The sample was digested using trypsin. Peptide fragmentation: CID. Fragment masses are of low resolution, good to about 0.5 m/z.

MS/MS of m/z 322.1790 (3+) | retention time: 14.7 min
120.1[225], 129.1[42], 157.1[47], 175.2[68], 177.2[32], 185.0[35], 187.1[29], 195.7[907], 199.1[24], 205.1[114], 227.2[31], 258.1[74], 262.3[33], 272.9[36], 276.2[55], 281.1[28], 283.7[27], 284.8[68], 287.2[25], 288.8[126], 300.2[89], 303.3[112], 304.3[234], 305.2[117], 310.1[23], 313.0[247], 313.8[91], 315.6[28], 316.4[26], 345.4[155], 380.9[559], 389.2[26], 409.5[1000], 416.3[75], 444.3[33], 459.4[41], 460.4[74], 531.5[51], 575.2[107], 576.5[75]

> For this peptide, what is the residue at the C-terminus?
Arginine (R)

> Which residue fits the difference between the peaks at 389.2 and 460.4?
Gap of 71.2 observed, consistent with residue mass 71.0 for alanine (A).

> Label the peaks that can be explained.
175.2: y1, 303.3: y2, 288.8: y5 2+, 345.4: y6 2+, 380.9: y7 2+, 409.5: y8 2+, 205.1: b2, 276.2: b3, 389.2: b4, 460.4: b5, 575.2: b6, 258.1: b3-H2O, 177.2: a2, 120.1: imm(F)

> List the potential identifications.
1) FGAIADSKR, near certain

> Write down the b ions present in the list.
b2, b3, b4, b5 and b6.

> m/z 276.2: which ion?
m/z 276.2 = b3; the first 3 residues (FGA), charge 1+.